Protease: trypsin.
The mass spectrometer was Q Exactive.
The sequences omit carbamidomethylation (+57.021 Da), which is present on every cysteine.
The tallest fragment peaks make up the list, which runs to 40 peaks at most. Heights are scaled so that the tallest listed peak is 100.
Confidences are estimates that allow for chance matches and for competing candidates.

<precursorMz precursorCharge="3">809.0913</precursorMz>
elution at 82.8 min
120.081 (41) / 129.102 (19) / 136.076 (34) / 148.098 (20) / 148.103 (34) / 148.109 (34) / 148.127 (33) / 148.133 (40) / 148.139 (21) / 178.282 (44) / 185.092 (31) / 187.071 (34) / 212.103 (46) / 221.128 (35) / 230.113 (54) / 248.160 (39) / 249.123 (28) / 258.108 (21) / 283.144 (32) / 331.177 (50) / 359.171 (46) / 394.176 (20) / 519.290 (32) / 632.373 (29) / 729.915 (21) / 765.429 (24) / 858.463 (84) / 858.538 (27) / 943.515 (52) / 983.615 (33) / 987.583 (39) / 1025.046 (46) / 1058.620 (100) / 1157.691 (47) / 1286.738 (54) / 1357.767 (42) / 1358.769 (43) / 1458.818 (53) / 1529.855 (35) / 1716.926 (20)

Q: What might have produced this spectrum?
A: GATFYGIGEATAEVAELILRDTK
How sure: high

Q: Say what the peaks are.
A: {"120.08": "imm. F", "129.10": "y1-H2O", "136.08": "imm. Y", "187.07": "internal GE", "212.10": "b3-H2O", "221.13": "internal TF-CO", "230.11": "b3", "248.16": "y2", "249.12": "internal TF", "258.11": "internal GEA", "359.17": "b4-H2O", "519.29": "y4", "632.37": "y5", "729.92": "y13++", "765.43": "y14++", "858.46": "y16++", "858.54": "y7", "943.52": "y18++", "987.58": "y8", "1025.05": "y19++", "1058.62": "y9", "1157.69": "y10", "1286.74": "y11", "1357.77": "y12", "1358.77": "y12 isotope", "1458.82": "y13", "1529.86": "y14"}

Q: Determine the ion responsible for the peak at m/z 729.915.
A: Peak m/z 729.915 -> y13++: the last 13 residues (TAEVAELILRDTK), charge 2+.

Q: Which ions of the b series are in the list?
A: b3.

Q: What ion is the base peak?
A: m/z 1058.620 is due to y9, that is, the last 9 residues (AELILRDTK), charge 1+.